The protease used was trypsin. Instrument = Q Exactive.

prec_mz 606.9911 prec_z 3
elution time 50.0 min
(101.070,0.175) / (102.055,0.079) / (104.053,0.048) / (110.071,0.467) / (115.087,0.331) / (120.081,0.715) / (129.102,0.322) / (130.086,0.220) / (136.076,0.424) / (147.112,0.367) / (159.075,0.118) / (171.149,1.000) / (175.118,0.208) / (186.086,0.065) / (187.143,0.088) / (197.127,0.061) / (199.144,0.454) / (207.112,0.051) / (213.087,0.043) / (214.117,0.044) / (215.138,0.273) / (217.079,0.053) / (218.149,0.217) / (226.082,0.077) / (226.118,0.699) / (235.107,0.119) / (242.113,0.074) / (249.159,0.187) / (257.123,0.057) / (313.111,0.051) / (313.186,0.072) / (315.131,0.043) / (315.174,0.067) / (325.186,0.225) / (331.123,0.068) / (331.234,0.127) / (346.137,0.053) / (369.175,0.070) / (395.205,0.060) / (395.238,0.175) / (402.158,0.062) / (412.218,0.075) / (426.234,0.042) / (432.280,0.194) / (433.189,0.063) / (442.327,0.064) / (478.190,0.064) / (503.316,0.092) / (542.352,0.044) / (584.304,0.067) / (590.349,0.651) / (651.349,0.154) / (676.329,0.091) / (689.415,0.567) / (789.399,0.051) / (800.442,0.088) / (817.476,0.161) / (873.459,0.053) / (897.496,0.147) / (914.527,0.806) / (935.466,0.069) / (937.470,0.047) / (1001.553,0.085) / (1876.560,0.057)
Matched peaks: y1 (147.112); y2 (218.149); y3 (331.234); y4 (432.280); y5 (503.316); y6 (590.349); y7 (689.415); y8 (817.476); y9 (914.527); y10 (1001.553); b2 (199.144); b6 (676.329); y1-H2O (129.102); y1-NH3 (130.086); y8-NH3 (800.442); y9-NH3 (897.496); a2 (171.149); int. AS (159.075); int. NA (186.086); int. TL-CO (187.143); int. TL-H2O (197.127); int. FS-CO (207.112); int. TL (215.138); int. SE (217.079); int. PQ (226.118); int. FS (235.107); int. NAA (257.123); int. SEN-H2O (313.111); int. ENA (315.131); int. PQV (325.186); int. SEN (331.123); int. SENA (402.158); int. SPQV (412.218); int. FSEN (478.190); int. PQVSAT (584.304); immonium Q (101.070); immonium E (102.055); immonium F (120.081)
Proposed sequence: VVFSENAASPQVSATLAK (confident)
Mods: none
Error: -0.5 ppm
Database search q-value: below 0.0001
Order not fixed by the main ion series: F3-N6